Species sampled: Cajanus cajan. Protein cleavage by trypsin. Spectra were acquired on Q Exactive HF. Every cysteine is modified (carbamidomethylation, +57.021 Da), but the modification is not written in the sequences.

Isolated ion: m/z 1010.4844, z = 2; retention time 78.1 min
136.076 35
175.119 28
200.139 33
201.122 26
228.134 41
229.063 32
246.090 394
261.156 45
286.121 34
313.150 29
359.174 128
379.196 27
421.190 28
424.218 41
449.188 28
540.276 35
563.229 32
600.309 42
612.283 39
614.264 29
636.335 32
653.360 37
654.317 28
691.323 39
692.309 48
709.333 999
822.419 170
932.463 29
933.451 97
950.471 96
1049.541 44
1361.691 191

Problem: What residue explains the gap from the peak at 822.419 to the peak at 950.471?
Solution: It works out to 128.052, which fits glutamine (Q) (residue mass 128.059).

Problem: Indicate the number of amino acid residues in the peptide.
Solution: It has 18 residues.

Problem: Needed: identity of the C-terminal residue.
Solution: Lysine, K.

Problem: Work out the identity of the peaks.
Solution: y2 261.156, y3 424.218, y5 612.283, y6 709.333, y7 822.419, y8 950.471, y9 1049.541, y12 1361.691, b2 246.090, b3 359.174, y6-NH3 692.309, y8-NH3 933.451, b2-NH3 229.063, int. NI-CO 200.139, int. NI 228.134, int. PGM 286.121, int. NPT 313.150, int. PGMY 449.188, int. PTNVQ 540.276, int. PGMYN 563.229, int. PTNVQL 653.360, immonium Y 136.076

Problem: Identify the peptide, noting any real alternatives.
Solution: MNIADNPTNVQLPGMYNK (confident, 99%)

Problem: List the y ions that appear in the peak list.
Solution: y2, y3, y5, y6, y7, y8, y9 and y12.

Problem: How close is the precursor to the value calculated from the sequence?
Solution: Error -0.6 ppm vs. calculated m/z 1010.4850.

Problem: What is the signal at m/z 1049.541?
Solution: The peak at m/z 1049.541 is assigned to y9, which represents the last 9 residues (VQLPGMYNK), charge 1+.

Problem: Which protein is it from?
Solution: Ribulose bisphosphate carboxylase/oxygenase activase, chloroplastic (KK1_029791, A0A151S137), residues 243 to 260 (shared; other genes: 2).